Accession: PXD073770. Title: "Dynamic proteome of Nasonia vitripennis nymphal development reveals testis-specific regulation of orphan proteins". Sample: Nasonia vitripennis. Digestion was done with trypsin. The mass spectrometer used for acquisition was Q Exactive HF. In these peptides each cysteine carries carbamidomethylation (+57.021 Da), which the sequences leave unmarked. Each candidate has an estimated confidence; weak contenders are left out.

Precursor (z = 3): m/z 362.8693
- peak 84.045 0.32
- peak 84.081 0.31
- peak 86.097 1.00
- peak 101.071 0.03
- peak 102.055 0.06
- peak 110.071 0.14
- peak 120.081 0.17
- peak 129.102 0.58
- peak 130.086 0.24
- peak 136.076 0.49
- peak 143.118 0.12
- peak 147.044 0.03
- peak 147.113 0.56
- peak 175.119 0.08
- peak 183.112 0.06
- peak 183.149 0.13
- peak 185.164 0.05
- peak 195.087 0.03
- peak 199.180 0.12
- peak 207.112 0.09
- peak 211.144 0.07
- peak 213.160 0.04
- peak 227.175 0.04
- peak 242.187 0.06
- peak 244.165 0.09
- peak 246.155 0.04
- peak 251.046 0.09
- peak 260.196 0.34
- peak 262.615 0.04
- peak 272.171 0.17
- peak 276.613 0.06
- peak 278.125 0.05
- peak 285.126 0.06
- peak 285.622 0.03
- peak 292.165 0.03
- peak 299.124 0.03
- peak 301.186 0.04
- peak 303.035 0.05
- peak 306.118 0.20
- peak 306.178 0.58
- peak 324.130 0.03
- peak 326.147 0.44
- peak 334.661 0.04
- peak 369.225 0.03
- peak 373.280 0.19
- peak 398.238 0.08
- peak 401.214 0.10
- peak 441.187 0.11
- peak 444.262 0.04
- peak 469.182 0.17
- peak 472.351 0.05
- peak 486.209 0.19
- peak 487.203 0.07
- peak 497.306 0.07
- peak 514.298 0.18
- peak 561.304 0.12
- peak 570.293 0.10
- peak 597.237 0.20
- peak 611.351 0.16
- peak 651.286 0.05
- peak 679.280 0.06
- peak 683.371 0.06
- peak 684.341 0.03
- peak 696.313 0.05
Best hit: EGHYQVILK (prob. 0.99)
Modified residues: none | Precursor error: -0.8 ppm | Share of listed intensity explained: 59% | Bond coverage: 5 of 8 | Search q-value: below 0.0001 | From protein: Phenoloxidase-activating factor 2 (100114842, A0A7M6ULQ6) | Protein's organism: Nasonia vitripennis | Neutral mass: 1085.586 Da | Residues whose order the peaks leave open: E1-H3, Y4-Q5
Explained peaks:
ion	m/z
immonium E-H2O	84.045
immonium K-NH3	84.081
immonium L/I	86.097
immonium Q	101.071
a(1)	102.055
immonium H	110.071
y(1)-H2O	129.102
y(1)-NH3	130.086
immonium Y	136.076
y(1)	147.113
VI-CO internal	185.164
GH internal	195.087
IL-CO internal	199.180
VI internal	213.160
IL internal	227.175
y(2)-H2O	242.187
y(2)	260.196
b(5)-H2O^2+	299.124
b(3)-H2O	306.118
b(3)	324.130
y(3)	373.280
b(4)-H2O	469.182
y(4)	472.351
GHYQ internal	486.209
b(5)-H2O	597.237
b(6)-H2O	696.313